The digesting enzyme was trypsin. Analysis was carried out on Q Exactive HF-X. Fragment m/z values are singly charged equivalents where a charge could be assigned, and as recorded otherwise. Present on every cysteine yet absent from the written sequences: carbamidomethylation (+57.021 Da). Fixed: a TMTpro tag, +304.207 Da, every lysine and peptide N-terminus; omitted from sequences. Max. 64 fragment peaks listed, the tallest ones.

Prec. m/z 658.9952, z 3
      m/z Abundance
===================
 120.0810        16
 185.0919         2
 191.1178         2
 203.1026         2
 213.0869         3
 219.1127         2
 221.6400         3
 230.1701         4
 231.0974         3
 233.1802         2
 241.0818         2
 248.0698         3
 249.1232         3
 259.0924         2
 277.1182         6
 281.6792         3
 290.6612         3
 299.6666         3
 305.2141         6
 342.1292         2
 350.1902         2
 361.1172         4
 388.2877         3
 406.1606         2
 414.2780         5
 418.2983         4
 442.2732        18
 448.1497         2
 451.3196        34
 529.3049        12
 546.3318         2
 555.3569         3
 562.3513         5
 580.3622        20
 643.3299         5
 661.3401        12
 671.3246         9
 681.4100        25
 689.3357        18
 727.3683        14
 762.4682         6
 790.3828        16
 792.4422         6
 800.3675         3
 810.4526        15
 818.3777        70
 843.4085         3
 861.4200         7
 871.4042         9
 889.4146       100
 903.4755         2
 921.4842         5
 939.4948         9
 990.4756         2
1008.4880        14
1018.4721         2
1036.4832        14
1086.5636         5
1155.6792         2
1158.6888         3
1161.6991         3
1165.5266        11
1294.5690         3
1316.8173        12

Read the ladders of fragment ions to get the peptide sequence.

The precursor's neutral mass is 1973.964 Da, given m/z 658.9952 and charge 3+.

From a start of water plus a proton (19.018), the y ions read from the C-terminal end:
y1 451.3196: +432.3018 = K(+304.21)
y2 580.3622: +129.0426 = E
y3 681.4100: +101.0478 = T
y4 810.4526: +129.0426 = E
y5 939.4948: +129.0422 = E
y6 1086.5636: +147.0688 = F
What remains between the final y ion and the whole peptide (MH+)? 888.41 = residues not identified by this step

We read the b series from the N-terminus, starting from a proton (1.007):
b1 442.2732: +441.2659 = H with the terminal +304.21
b2 529.3049: +87.0317 = S
b3 689.3357: +160.0308 = C(+57.02)
b4 818.3777: +129.0420 = E
b5 889.4146: +71.0369 = A
b6 1036.4832: +147.0686 = F
b7 1165.5266: +129.0434 = E
b8 1294.5690: +129.0424 = E
Beyond the last b ion, up to the whole peptide (MH+, less water): 662.39 = residues not identified by this step

Peptide matched to the spectrum: HSCEAFEETEK, computed mass 1973.965 Da.

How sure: 0.99
Matched peaks: 120.0810 [imm F] | 191.1178 [internal AF-CO] | 203.1026 [internal ET-CO] | 213.0869 [internal ET-H2O] | 219.1127 [internal AF] | 221.6400 [b(1) 2+] | 231.0974 [internal ET] | 241.0818 [internal EE-H2O] | 248.0698 [internal SC] | 249.1232 [internal FE-CO] | 259.0924 [internal EE] | 277.1182 [internal FE] | 281.6792 [y(2)-H2O 2+] | 305.2141 [intact tag] | 361.1172 [internal CEA] | 406.1606 [internal FEE] | 414.2780 [a(1)] | 442.2732 [b(1)] | 448.1497 [internal SCEA] | 451.3196 [y(1)] | 529.3049 [b(2)] | 562.3513 [y(2)-H2O] | 580.3622 [y(2)] | 661.3401 [a(3)] | 671.3246 [b(3)-H2O] | 681.4100 [y(3)] | 689.3357 [b(3)] | 790.3828 [a(4)] | 792.4422 [y(4)-H2O] | 800.3675 [b(4)-H2O] | 810.4526 [y(4)] | 818.3777 [b(4)] | 861.4200 [a(5)] | 871.4042 [b(5)-H2O] | 889.4146 [b(5)] | 921.4842 [y(5)-H2O] | 939.4948 [y(5)] | 1008.4880 [a(6)] | 1018.4721 [b(6)-H2O] | 1036.4832 [b(6)] | 1086.5636 [y(6)] | 1165.5266 [b(7)] | 1294.5690 [b(8)]